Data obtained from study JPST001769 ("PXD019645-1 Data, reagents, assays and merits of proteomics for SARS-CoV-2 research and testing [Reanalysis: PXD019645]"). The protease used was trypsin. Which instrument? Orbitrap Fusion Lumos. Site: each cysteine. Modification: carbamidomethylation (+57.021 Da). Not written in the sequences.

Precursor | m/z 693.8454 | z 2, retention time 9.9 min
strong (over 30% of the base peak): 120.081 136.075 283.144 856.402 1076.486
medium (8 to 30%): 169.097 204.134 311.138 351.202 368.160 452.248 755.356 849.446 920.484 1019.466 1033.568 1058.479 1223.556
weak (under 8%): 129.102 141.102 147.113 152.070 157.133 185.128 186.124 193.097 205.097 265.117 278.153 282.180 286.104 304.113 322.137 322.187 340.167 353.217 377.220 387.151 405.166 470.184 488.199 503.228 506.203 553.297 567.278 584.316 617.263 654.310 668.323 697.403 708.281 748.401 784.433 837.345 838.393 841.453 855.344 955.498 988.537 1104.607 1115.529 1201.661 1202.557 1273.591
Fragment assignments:
immonium Y	136.08
immonium F	120.08
y8	955.50
y10	1202.56
y7	841.45
a2	157.13
b2	185.13
y4	584.32
y11	1273.59
y2	322.19
y5	697.40
y6	784.43
y9	1115.53
Best hit: IASCNGSIYVFR [99%]
Elemental formula: C61H95N17O18S | Bonds covered: 9 of 11 | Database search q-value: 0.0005 | Observed mass: 1385.676 Da